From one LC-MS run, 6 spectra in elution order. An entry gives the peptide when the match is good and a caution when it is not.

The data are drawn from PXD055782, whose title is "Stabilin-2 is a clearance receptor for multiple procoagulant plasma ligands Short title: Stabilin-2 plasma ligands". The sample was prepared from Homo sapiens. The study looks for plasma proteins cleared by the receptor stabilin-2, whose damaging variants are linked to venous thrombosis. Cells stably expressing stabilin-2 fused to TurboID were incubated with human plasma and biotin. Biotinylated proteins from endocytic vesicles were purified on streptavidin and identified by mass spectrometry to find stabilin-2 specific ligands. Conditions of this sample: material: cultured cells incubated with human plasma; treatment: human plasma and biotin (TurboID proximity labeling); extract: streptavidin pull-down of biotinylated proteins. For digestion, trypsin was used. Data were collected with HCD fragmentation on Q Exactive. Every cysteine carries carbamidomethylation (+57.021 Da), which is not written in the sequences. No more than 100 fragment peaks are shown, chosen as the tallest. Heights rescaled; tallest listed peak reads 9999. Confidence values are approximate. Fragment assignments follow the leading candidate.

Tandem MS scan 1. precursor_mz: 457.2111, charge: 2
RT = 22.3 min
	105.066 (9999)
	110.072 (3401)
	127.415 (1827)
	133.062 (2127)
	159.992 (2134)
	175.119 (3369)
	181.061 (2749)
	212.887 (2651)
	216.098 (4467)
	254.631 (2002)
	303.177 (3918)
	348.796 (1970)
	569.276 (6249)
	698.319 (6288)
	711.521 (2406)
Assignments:
mz,ion
175.119,y1 +R
303.177,y2 +Q
569.276,y4 +HE
698.319,y5 +E
216.098,b2 +SQ
110.072,imm H
Proposed peptide: SQEHEQR
Probability correct: 0.85

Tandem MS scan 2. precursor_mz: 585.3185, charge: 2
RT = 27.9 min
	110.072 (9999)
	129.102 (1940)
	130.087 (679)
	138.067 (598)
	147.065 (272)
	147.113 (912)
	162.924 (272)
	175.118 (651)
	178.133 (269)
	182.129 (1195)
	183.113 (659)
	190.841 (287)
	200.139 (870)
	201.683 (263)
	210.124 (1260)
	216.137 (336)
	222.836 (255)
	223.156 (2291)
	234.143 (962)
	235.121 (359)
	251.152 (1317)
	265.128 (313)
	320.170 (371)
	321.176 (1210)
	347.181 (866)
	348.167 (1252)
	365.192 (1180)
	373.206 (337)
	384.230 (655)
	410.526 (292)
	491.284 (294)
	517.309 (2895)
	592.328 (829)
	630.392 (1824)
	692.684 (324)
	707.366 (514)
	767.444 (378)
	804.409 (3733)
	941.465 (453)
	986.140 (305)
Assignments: none
Proposed peptide: unknown

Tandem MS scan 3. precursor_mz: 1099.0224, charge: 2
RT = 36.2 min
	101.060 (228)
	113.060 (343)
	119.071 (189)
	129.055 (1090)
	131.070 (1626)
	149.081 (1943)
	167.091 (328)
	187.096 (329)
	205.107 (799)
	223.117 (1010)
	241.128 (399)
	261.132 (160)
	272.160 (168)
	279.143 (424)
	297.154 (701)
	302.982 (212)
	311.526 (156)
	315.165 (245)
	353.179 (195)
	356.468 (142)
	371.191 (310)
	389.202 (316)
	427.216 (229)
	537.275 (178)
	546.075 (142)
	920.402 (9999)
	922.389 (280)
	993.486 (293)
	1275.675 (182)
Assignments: none
Proposed peptide: unidentified

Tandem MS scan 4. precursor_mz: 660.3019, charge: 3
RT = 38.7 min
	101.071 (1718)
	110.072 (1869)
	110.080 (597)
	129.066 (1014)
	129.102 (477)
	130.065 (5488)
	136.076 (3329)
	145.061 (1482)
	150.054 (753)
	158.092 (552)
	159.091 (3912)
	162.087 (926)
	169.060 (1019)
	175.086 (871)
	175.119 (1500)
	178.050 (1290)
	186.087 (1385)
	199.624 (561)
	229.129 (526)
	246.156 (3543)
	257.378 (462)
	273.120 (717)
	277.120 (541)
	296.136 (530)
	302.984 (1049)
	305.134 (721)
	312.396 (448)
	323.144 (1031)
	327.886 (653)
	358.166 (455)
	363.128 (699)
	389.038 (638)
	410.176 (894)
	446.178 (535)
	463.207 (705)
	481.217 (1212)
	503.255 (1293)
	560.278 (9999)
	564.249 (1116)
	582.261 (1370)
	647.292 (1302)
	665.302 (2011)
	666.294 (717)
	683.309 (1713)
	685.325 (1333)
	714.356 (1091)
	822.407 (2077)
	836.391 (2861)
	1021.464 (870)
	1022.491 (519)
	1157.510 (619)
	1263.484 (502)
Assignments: none
Proposed peptide: unknown

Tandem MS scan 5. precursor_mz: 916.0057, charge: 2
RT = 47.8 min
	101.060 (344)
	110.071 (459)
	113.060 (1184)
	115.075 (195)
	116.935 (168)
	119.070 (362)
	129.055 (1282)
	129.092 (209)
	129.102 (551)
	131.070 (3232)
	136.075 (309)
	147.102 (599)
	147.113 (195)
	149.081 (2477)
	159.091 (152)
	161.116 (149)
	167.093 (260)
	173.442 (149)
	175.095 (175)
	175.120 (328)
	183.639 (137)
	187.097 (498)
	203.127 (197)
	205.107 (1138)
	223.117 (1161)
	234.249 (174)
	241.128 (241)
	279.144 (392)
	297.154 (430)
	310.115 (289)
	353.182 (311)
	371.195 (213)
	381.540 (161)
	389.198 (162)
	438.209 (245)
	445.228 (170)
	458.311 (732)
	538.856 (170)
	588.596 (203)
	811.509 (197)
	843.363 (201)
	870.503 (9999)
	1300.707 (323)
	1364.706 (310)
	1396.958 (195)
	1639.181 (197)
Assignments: none
Proposed peptide: unknown

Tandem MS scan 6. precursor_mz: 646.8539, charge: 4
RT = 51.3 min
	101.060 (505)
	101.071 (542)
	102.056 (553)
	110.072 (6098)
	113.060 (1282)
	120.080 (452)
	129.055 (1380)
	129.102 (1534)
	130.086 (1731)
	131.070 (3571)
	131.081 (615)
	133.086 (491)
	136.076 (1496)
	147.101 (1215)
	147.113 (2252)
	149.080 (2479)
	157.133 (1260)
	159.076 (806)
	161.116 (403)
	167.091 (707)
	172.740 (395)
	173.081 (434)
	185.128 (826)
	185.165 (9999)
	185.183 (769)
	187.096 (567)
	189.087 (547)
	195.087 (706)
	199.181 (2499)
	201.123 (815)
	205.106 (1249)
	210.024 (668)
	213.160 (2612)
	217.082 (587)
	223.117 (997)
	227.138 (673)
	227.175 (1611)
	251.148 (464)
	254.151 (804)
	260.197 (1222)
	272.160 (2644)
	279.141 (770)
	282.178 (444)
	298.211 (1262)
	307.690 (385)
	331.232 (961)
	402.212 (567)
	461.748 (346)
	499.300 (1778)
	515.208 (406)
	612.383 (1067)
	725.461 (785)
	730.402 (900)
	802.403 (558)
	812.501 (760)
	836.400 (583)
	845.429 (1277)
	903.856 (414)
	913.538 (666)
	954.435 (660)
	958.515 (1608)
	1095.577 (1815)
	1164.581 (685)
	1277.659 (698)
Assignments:
mz,ion
147.113,y1 +K
260.197,y2 +I
331.232,y3 +A
730.402,y7
845.429,y8 +D
958.515,y9 +L
1095.577,y10 +H
213.160,b2 +VL
129.102,y1-H2O
130.086,y1-NH3
282.178,b3-H2O
185.165,a2
254.151,int LSA-H2O
272.160,int LSA
298.211,int ALI
102.056,imm E
110.072,imm H
Proposed peptide: VLSALIGHTNCPLIHLDGENVAIK
Probability correct: 0.90